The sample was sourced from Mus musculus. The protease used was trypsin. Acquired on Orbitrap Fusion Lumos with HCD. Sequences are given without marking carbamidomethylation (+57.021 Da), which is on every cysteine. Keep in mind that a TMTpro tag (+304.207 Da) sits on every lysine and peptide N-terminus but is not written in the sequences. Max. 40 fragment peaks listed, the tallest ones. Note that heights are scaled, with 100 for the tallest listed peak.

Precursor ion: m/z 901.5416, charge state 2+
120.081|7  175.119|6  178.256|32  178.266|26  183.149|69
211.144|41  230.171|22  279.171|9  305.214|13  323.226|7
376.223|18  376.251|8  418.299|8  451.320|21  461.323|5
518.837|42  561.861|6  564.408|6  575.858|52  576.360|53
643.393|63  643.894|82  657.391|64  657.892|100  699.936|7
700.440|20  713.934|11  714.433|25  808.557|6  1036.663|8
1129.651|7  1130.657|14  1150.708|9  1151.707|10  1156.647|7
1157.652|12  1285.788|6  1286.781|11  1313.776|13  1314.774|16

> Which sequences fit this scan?
AKIDNYIPIF (very high, 99%)

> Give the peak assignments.
279.171 -> y2 +IF; 376.223 -> y3 +P; 376.251 -> b1 +A; 808.557 -> b2 +K; 1036.663 -> b4 +ID; 1150.708 -> b5 +N; 575.858 -> b5^2; 1313.776 -> b6 +Y; 657.391 -> b6^2; 713.934 -> b7^2 +I; 120.081 -> imm(F); 305.214 -> cleaved tag; 576.360 -> b5^2+i; 657.892 -> b6^2+i; 1151.707 -> b5+i; 1314.774 -> b6+i

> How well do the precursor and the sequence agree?
Theoretical m/z = 901.5390, thus error = +2.9 ppm.

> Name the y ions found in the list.
y2 and y3.

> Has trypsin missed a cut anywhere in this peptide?
1: after K2.

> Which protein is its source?
V-type proton ATPase subunit d 1 (Atp6v0d1, P51863), residues 342 to 351.